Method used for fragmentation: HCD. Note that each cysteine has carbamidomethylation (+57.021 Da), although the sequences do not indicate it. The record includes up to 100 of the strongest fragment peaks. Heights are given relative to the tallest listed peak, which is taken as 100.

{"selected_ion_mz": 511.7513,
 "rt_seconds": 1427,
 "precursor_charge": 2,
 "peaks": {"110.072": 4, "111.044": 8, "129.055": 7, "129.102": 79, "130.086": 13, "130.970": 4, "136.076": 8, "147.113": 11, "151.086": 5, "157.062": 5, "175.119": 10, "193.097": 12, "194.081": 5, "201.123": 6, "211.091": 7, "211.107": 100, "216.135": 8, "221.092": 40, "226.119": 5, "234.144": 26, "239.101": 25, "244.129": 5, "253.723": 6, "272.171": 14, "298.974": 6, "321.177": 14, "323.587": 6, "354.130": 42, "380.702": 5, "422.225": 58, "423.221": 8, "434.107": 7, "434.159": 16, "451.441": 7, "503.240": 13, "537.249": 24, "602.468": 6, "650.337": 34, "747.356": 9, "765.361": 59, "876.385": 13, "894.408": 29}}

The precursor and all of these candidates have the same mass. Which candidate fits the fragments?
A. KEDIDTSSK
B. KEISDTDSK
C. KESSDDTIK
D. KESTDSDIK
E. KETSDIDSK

Chosen: A (KEDIDTSSK).

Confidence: very strong
Peaks accounted for: 147.113 -> y1, 234.144 -> y2, 321.177 -> y3, 422.225 -> y4, 537.249 -> y5, 650.337 -> y6, 765.361 -> y7, 894.408 -> y8, 876.385 -> b8, 129.102 -> y1-H2O, 130.086 -> y1-NH3, 216.135 -> y2-H2O, 747.356 -> y7-H2O, 503.240 -> precursor-NH3++